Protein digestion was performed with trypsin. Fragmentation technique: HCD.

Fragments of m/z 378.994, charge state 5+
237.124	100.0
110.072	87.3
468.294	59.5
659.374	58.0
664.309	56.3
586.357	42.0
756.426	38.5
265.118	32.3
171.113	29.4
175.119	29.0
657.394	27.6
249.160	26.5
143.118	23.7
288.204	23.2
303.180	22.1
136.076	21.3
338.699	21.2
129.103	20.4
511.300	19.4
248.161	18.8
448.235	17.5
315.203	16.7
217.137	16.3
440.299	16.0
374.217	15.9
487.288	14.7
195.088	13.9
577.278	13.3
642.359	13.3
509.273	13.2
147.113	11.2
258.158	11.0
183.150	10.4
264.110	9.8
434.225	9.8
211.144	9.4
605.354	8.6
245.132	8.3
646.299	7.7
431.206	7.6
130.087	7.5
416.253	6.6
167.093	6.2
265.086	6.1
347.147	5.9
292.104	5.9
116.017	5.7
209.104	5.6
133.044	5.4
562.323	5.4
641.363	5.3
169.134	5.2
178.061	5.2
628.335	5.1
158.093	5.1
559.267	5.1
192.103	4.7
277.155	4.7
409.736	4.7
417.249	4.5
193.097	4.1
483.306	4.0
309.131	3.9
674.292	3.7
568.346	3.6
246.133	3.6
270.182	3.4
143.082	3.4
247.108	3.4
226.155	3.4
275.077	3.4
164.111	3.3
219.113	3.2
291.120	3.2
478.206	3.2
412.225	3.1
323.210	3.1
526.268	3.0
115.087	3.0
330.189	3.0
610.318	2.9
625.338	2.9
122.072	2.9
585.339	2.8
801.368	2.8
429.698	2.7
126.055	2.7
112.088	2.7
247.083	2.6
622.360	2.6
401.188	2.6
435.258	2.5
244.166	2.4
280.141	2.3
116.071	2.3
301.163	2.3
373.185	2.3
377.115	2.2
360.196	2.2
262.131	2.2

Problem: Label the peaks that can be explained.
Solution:
mz,ion
110.072,immonium H
112.088,immonium R-NH3
133.044,immonium C(cam)
158.093,y1-NH3
175.119,y1
258.158,b2
280.141,internal HAA
288.204,y2
303.180,b5^2
309.131,internal NGH
330.189,b6-NH3^2
338.699,b6^2
374.217,b7^2
377.115,internal SEC[Carbamidomethyl]
401.188,y6^2
409.736,b8^2
429.698,y7^2
431.206,y3-NH3
440.299,a4
448.235,y3
468.294,b4
478.206,y8-NH3^2
559.267,y4-H2O
577.278,y4
605.354,b5
646.299,y5-H2O
664.309,y5
801.368,y6

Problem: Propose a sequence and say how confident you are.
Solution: RTPIHAAATNGHSEC[Carbamidomethyl]LR (confidence 99%)

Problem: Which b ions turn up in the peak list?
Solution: b2, b4, b5, b6, b7 and b8.

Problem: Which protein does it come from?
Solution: Serine/threonine-protein phosphatase 6 regulatory ankyrin repeat subunit A (ANKRD28, O15084), residues 618 to 634.

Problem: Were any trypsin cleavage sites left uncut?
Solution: Yes: after R1 (1 in all).

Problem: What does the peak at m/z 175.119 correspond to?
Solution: That's y1 at m/z 175.119, in other words the last residue (R), charge 1+.